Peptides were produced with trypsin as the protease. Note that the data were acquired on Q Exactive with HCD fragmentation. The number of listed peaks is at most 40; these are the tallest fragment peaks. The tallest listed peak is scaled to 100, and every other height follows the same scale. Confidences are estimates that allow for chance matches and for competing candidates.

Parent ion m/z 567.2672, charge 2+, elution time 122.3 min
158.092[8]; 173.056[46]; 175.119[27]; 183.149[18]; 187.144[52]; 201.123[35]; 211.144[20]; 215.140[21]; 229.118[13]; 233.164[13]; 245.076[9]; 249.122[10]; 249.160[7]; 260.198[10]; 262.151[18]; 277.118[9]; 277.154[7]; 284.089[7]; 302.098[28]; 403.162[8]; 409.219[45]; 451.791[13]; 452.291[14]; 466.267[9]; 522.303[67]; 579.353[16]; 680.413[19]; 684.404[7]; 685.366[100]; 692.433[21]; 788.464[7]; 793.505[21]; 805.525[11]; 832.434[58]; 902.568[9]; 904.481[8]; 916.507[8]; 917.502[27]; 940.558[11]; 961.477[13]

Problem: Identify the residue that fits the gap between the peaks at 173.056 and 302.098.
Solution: The peaks are 129.042 apart, matching glutamate (E) with residue mass 129.043.

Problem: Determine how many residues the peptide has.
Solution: Its length is 9 residues.

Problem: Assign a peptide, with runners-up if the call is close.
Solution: GDEFYLFSR
Confidence in the match: 99%

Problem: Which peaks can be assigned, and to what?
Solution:
mz,ion
158.092,y(1)-NH3
173.056,b(2)
175.119,y(1)
245.076,int. DE
249.122,int. EF-CO
249.160,int. YL-CO
262.151,y(2)
277.118,int. EF
277.154,int. YL
284.089,b(3)-H2O
302.098,b(3)
409.219,y(3)
522.303,y(4)
685.366,y(5)
832.434,y(6)
961.477,y(7)

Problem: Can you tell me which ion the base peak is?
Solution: The identity of the m/z 685.366 peak is y(5): the last 5 residues (YLFSR), charge 1+.